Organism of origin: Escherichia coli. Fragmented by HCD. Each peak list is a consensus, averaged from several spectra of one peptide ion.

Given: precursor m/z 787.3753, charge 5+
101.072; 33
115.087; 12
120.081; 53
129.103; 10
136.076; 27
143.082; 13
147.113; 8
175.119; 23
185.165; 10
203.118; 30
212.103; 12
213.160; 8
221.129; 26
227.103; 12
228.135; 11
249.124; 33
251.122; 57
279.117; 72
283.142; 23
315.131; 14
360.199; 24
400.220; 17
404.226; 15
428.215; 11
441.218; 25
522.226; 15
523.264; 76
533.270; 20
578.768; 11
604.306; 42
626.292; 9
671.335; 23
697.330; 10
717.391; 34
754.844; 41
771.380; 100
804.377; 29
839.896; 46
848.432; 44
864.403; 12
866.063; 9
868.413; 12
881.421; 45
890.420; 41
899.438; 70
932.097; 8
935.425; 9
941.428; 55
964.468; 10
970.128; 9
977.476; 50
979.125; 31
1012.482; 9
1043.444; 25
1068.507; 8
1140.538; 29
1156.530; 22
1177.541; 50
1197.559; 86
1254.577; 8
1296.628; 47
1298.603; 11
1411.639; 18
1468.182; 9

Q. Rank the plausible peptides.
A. AADGLWEEHRVEDVATPEGFDRDPELVQTFYNAR
Assignment confidence: confident, 99%

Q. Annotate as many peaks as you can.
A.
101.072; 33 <Q immonium>
115.087; 12 <a2>
120.081; 53 <F immonium>
129.103; 10 <?>
136.076; 27 <Y immonium>
143.082; 13 <b2>
147.113; 8 <?>
175.119; 23 <y1>
185.165; 10 <internal LV-CO>
203.118; 30 <?>
212.103; 12 <?>
213.160; 8 <internal LV>
221.129; 26 <internal TF-CO>
227.103; 12 <internal PE>
228.135; 11 <internal VQ>
249.124; 33 <internal TF>
251.122; 57 <?>
279.117; 72 <?>
283.142; 23 <?>
315.131; 14 <b4>
360.199; 24 <y3>
400.220; 17 <a5>
404.226; 15 <?>
428.215; 11 <b5>
441.218; 25 <y7-H2O^2>
522.226; 15 <?>
523.264; 76 <y4>
533.270; 20 <?>
578.768; 11 <?>
604.306; 42 <?>
626.292; 9 <?>
671.335; 23 <?>
697.330; 10 <b12^2>
717.391; 34 <?>
754.844; 41 <b13^2>
771.380; 100 <y6>
804.377; 29 <b14^2>
839.896; 46 <b15^2>
848.432; 44 <?>
864.403; 12 <?>
866.063; 9 <b23^3>
868.413; 12 <?>
881.421; 45 <y7-H2O>
890.420; 41 <b16^2>
899.438; 70 <y7>
932.097; 8 <?>
935.425; 9 <?>
941.428; 55 <b25^3>
964.468; 10 <y16^2>
970.128; 9 <?>
977.476; 50 <?>
979.125; 31 <b26^3>
1012.482; 9 <?>
1043.444; 25 <?>
1068.507; 8 <y18-H2O^2>
1140.538; 29 <?>
1156.530; 22 <?>
1177.541; 50 <?>
1197.559; 86 <?>
1254.577; 8 <?>
1296.628; 47 <?>
1298.603; 11 <?>
1411.639; 18 <b25^2>
1468.182; 9 <b26^2>

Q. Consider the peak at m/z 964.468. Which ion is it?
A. The ion at m/z 964.468 is y16^2, corresponding to the last 16 residues (GFDRDPELVQTFYNAR), charge 2+.

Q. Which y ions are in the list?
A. y1, y3, y4, y6, y7 and y16.

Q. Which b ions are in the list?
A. b2, b4, b5, b12, b13, b14, b15, b16, b23, b25 and b26.

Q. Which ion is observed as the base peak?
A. The peak at m/z 771.380 is assigned to y6, which represents the last 6 residues (TFYNAR), charge 1+.